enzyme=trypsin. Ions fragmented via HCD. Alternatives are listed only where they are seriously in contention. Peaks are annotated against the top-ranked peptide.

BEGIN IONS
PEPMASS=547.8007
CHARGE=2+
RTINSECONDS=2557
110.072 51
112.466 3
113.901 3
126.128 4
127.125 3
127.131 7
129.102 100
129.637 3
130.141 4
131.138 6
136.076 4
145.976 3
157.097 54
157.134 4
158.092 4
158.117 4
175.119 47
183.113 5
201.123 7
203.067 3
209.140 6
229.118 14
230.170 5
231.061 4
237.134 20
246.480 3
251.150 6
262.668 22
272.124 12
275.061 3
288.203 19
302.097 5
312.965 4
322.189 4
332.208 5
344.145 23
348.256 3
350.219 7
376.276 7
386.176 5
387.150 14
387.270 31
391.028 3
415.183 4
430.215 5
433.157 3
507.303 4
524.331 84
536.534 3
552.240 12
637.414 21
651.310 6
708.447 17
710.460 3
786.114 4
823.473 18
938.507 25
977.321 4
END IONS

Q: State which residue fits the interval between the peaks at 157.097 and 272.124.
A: Here the gap is 115.027, a match for aspartate (D) with its residue mass of 115.027.

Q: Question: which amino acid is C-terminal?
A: R, arginine.

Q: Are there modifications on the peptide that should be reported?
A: Yes, this peptide carries carbamylation on the N-terminus.

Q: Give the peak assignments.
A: 175.12: y1 +R, 288.20: y2 +L, 387.27: y3 +V, 524.33: y4 +H, 262.67: y4^2+, 637.41: y5 +I, 708.45: y6 +A, 823.47: y7 +D, 938.51: y8 +D, 157.10: b1 +(+43.01)-L, 272.12: b2 +D, 387.15: b3 +D, 158.09: y1-17, 507.30: y4-17, 129.10: a1, 203.07: internal DD-28, 209.14: internal HV-28, 231.06: internal DD, 237.13: internal HV, 251.15: internal IH, 302.10: internal DDA, 322.19: internal AIH, 350.22: internal IHV, 415.18: internal DDAI, 110.07: imm H

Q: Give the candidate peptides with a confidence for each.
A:
1) (+43.01)-LDDAIHVLR (almost certain)

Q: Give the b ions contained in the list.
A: b1, b2 and b3.

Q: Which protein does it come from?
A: Transcription factor 4 (TCF4, P15884), residues 393 to 401 (shared; other genes: 1).

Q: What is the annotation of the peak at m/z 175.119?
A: For m/z 175.119, the assignment is y1: the last residue (R), charge 1+.

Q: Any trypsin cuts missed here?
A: Missed sites: 0.